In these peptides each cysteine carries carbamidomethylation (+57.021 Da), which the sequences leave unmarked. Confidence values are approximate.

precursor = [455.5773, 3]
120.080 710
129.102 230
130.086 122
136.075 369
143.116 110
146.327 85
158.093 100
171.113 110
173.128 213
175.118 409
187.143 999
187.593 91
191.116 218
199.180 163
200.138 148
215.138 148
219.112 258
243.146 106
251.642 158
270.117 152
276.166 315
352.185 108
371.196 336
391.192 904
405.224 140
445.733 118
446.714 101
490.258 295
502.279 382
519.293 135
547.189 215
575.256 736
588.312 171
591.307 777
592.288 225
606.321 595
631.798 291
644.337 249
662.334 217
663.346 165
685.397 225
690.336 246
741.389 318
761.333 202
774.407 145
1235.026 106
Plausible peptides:
  KNIYSPATVSER - 0.99
Formula: C59H97N17O20
Precursor mass error: +0.4 ppm
Protein's organism: Caenorhabditis elegans
Ions assigned:
136.075,imm. Y
158.093,y1-NH3
175.118,y1
243.146,b2
352.185,b6^2+
371.196,y7-H2O^2+
391.192,y3
490.258,y4
519.293,b4
588.312,b5-H2O
591.307,y5
606.321,b5
644.337,y6-H2O
662.334,y6
741.389,y7-H2O
774.407,b7

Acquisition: Sample: Caenorhabditis elegans. Immunoprecipitation-mass spectrometry was used to identify protein components of PGL granules in heat-stressed Caenorhabditis elegans embryos. GFP::PGL-3 was pulled down with GFP-Trap beads from extracts of embryos grown at 26 °C and compared with a GFP-only control pull-down. The digesting enzyme was trypsin. Precursors were fragmented using HCD; instrument: Orbitrap Exploris 480.